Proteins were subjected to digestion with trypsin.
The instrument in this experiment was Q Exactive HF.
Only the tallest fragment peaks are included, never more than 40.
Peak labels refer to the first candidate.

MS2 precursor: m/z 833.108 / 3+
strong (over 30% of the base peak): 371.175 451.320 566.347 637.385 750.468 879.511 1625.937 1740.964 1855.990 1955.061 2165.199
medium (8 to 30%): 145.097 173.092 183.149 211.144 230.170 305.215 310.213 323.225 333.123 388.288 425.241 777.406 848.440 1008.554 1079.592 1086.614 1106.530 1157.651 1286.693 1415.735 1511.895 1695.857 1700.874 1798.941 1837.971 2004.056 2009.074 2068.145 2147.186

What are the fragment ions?
2165.199 y14; 1855.990 y11; 637.385 y3; 1955.061 y12; 451.320 y1; 371.175 int C[+57.0215]PL; 1625.937 y9; 566.347 y2; 750.468 y4; 1740.964 y10; 879.511 y5; 1079.592 y7; 211.144 int PL; 183.149 int PL-CO; 1008.554 y6; 333.123 b3; 2068.145 y13; 145.097 a2; 2147.186 y14-H2O; 1511.895 y8; 305.215 tag ion; 173.092 b2; 777.406 int DDNK[+304.2071]; 1837.971 y11-H2O; 425.241 int PLVD; 310.213 int PLV

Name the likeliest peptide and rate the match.
TAC[+57.0215]PLVDDNK[+304.2071]AEEIADK[+304.2071]
Match confidence: 0.99

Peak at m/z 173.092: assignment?
m/z 173.092 represents b2, namely the first 2 residues (TA), charge 1+.

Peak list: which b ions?
b2 and b3.

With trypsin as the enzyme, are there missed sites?
Yes; the enzyme missed 1, after K10.